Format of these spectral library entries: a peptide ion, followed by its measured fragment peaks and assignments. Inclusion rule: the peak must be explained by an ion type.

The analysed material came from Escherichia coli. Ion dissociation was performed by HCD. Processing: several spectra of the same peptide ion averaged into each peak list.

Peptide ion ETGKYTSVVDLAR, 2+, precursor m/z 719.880
102.055|0.05[a1]  136.076|0.75[imm. Y]  175.119|0.35[y1]
185.128|0.05[int(LA)]  186.124|0.63[int(GK)]  187.107|0.19[int(SV)]
213.086|0.05[b2-H2O]  215.103|0.19[int(VD)]  246.156|0.16[y2]
287.170|0.07[int(TGK)]  328.185|0.06[int(VDL)]  359.240|0.27[y3]
398.204|0.12[b4-H2O]  416.214|0.05[b4]  474.265|0.10[y4]
551.279|0.05[a5]  561.268|0.26[b5-H2O]  573.337|0.18[y5]
576.318|0.07[y10++]  579.281|0.17[b5]  604.833|0.15[y11++]
655.358|0.15[y12++]  662.316|0.06[b6-H2O]  672.407|0.12[y6]
680.320|0.06[b6]  710.876|1.00[precursor-H2O++]  759.436|0.39[y7]
860.482|0.91[y8]  1023.546|0.97[y9]  1208.657|0.09[y11]
Reliability: 0.99

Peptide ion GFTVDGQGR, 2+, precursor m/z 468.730
72.081|0.55[imm. V]  74.061|0.26[imm. T]  84.045|0.22[imm. Q-NH3]
88.040|0.07[imm. D]  101.071|0.17[imm. Q]  112.087|0.07[imm. R-NH3]
120.081|1.00[imm. F]  157.108|0.14[y1-H2O]  158.092|0.05[y1-NH3]
175.119|0.21[y1]  177.102|0.84[a2]  205.097|0.34[b2]
232.140|0.05[y2]  288.134|0.23[b3-H2O]  306.144|0.17[b3]
387.203|0.04[b4-H2O]  417.220|0.52[y4]  532.247|0.68[y5]
631.315|0.19[y6]  687.311|0.10[b7-H2O]  732.362|0.09[y7]
Reliability: 0.99

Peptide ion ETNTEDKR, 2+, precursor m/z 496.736
74.061|0.16[imm. T]  84.045|0.17[imm. E-H2O]  84.081|0.16[imm. K-NH3]
87.056|0.18[imm. N]  102.055|0.23[a1]  175.119|0.42[y1]
203.103|0.25[a2]  213.087|0.26[b2-H2O]  231.097|0.17[b2]
303.214|1.00[y2]  327.130|0.09[b3-H2O]  381.691|0.05[y6++]
418.240|0.22[y3]  428.177|0.08[b4-H2O]  487.731|0.21[precursor-H2O++]
547.282|0.29[y4]  648.332|0.32[y5]  762.376|0.22[y6]
Reliability: 0.99